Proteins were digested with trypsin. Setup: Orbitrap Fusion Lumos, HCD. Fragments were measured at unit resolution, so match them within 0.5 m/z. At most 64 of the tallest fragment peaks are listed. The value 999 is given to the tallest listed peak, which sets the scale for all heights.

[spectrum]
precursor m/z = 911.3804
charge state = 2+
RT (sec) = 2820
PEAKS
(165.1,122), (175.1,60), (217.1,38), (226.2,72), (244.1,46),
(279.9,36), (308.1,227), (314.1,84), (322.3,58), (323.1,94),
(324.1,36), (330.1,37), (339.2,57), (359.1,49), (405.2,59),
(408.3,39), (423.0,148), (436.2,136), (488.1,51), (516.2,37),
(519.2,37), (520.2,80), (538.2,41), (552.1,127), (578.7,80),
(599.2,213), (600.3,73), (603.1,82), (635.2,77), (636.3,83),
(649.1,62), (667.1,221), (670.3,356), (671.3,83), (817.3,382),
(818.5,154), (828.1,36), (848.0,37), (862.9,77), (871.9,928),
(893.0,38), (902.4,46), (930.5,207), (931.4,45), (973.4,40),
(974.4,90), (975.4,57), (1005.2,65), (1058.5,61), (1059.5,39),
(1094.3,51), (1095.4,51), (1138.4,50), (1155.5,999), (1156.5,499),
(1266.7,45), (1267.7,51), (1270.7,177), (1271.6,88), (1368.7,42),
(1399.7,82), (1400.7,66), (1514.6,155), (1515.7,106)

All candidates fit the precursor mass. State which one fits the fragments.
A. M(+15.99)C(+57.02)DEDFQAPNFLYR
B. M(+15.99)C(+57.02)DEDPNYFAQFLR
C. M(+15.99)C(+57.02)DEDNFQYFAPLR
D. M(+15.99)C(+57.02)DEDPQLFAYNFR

D

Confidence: 99%
Labelled peaks: 175.1 -> y1; 279.9 -> a2; 308.1 -> b2; 322.3 -> y2; 405.2 -> b3-H2O; 423.0 -> b3; 436.2 -> y3; 552.1 -> b4; 578.7 -> y9 2+; 599.2 -> y4; 600.3 -> y4 M+1; 636.3 -> y10 2+; 649.1 -> b5-H2O; 667.1 -> b5; 670.3 -> y5; 671.3 -> y5 M+1; 817.3 -> y6; 818.5 -> y6 M+1; 902.4 -> p-H2O 2+; 930.5 -> y7; 931.4 -> y7 M+1; 1005.2 -> b8; 1058.5 -> y8; 1059.5 -> y8 M+1; 1138.4 -> y9-NH3; 1155.5 -> y9; 1156.5 -> y9 M+1; 1270.7 -> y10; 1271.6 -> y10 M+1; 1399.7 -> y11; 1400.7 -> y11 M+1; 1514.6 -> y12; 1515.7 -> y12 M+1